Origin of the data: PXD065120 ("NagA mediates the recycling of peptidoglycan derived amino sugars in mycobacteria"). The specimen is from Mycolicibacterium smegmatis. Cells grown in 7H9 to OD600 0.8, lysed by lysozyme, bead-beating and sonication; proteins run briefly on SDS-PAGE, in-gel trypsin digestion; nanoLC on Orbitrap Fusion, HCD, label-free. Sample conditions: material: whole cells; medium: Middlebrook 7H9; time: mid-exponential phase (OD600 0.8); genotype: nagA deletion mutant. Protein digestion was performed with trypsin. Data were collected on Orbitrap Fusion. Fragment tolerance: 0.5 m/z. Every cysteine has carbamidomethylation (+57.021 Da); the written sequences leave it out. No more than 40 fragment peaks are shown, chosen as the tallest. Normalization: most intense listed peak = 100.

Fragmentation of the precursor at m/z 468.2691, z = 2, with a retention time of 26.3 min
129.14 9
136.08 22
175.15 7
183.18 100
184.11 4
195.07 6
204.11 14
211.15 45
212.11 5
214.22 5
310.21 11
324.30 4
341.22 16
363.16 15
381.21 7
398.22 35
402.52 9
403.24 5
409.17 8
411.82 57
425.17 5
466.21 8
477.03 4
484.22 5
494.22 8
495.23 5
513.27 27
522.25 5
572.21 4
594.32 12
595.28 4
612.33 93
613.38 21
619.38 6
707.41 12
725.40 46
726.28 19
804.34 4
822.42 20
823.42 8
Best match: LPIVDGHGK [99%]
Chemical formula: C42H70N12O12
Precursor mass error: +0.0 ppm
Explained intensity: 80%
Bonds covered: 7 of 8
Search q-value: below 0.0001
Protein match: Inosine-5'-monophosphate dehydrogenase (guaB, I7G4D6)
Organism: Mycolicibacterium smegmatis
Neutral mass: 934.524 Da
Residues the ladder does not order: G8-K9
Fragment ions:
y2 204.11
y3 341.22
y4 398.22
y5 513.27
y6 612.33
y7 725.40
y7(2+) 363.16
y8 822.42
y8(2+) 411.82
b2 211.15
b3 324.30
y1-18 129.14
y4-17 381.21
y6-18 594.32
y7-18 707.41
y8-18 804.34
a2 183.18
y6+i 613.38
y7+i 726.28
y8+i 823.42